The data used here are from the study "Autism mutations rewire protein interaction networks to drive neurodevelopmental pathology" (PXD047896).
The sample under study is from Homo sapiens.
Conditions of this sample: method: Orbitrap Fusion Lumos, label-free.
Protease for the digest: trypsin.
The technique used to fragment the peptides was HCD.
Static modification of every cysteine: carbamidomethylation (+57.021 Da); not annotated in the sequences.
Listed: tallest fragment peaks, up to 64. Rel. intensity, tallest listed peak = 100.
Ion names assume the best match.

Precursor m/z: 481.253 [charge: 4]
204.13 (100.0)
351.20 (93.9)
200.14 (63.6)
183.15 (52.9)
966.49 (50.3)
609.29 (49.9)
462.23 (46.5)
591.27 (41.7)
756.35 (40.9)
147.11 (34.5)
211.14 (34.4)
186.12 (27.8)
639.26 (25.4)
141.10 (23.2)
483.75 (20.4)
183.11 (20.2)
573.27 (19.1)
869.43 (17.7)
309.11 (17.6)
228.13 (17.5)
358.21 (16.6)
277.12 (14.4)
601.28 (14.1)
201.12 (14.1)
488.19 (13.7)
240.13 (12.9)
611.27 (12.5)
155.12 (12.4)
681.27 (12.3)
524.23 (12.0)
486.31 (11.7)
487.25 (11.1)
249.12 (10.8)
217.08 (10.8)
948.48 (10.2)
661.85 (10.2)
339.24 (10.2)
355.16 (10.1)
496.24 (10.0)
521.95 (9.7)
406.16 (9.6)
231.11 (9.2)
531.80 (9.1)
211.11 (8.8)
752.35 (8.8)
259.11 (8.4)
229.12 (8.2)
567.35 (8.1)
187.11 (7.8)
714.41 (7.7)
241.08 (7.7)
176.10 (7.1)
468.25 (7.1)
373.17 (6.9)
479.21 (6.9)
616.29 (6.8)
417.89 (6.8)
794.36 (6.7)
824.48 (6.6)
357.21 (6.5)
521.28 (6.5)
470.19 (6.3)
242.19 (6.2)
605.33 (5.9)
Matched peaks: 147.11: y1 +K; 204.13: y2 +G; 351.20: y3 +F; 176.10: y3(2+); 609.29: y5 +EE; 756.35: y6 +F; 869.43: y7 +L; 966.49: y8 +P; 483.75: y8(2+); 661.85: y11(2+) +DLK; 228.13: b2 +NL; 186.12: y2-H2O; 187.11: y2-NH3; 462.23: y4-H2O; 591.27: y5-H2O; 948.48: y8-H2O; 211.11: b2-NH3; 200.14: a2; 183.15: internal PL-CO; 201.12: internal LD-CO; 211.14: internal PL; 229.12: internal LD; 242.19: internal LK; 249.12: internal FE-CO; 259.11: internal FE-H2O; 277.12: internal FE; 339.24: internal LKP; 355.16: internal DEK-H2O; 357.21: internal KDL; 358.21: internal PLF; 373.17: internal DEK; 406.16: internal FEE; 486.31: internal KPLF; 487.25: internal PLFE; 488.19: internal DEKD; 616.29: internal PLFEE
Ranked matches: {"NLDEKDLKPLFEEFGK": 0.99}
Mods: none | Molecular formula: C88H136N20O28 | Monoisotopic mass: 1920.9833 Da | Intensity explained: 74% | Bond coverage: 9 of 15 | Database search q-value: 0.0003 | Protein: CUGBP Elav-like family member 4 (CELF4, Q9BZC1) | Species: Homo sapiens | Order not shown by the fragments: N1-L2, D3-K5, D6-K8